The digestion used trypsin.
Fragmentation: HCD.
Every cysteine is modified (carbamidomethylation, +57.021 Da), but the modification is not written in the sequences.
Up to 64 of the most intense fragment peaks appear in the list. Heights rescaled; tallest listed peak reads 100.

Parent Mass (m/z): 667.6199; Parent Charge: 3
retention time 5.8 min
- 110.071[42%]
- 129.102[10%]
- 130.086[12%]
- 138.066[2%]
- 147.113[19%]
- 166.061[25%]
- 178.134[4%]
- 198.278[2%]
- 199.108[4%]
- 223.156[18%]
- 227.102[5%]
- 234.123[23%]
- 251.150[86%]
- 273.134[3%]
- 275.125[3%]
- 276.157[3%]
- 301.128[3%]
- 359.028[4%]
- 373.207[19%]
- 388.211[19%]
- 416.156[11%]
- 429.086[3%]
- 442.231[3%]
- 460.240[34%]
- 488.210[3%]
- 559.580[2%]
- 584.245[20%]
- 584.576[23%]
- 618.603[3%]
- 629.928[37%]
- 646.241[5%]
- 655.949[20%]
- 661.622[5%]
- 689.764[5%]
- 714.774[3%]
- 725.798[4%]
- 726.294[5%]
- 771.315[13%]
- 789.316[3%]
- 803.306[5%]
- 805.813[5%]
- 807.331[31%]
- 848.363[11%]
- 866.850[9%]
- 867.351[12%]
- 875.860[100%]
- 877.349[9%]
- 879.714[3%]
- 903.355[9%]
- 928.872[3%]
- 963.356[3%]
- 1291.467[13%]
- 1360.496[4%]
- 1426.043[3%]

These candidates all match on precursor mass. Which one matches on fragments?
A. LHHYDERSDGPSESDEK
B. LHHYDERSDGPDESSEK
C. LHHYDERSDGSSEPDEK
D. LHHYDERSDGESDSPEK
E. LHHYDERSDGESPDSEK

D, that is, LHHYDERSDGESDSPEK. Matched b and y fragment ions: 8 for A, 8 for B, 8 for C, 11 for D and 8 for E.

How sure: highly likely
Marked peaks: 147.11 is y1 | 276.16 is y2 | 373.21 is y3 | 460.24 is y4 | 848.36 is y8 | 725.80 is y13++ | 807.33 is y14++ | 875.86 is y15++ | 584.25 is y15+++ | 629.93 is y16+++ | 251.15 is b2 | 388.21 is b3 | 771.32 is b13++ | 129.10 is y1-H2O | 130.09 is y1-NH3 | 442.23 is y4-H2O | 866.85 is y15-H2O++ | 867.35 is y15-NH3++ | 223.16 is a2 | 661.62 is p-H2O+++ | 199.11 is int(PE-CO) | 227.10 is int(PE) | 273.13 is int(HY-CO) | 275.13 is int(HH) | 301.13 is int(HY) | 416.16 is int(HYD) | 488.21 is int(DERS) | 110.07 is Imm-H | 584.58 is y15+++ M+1 | 726.29 is y13++ M+1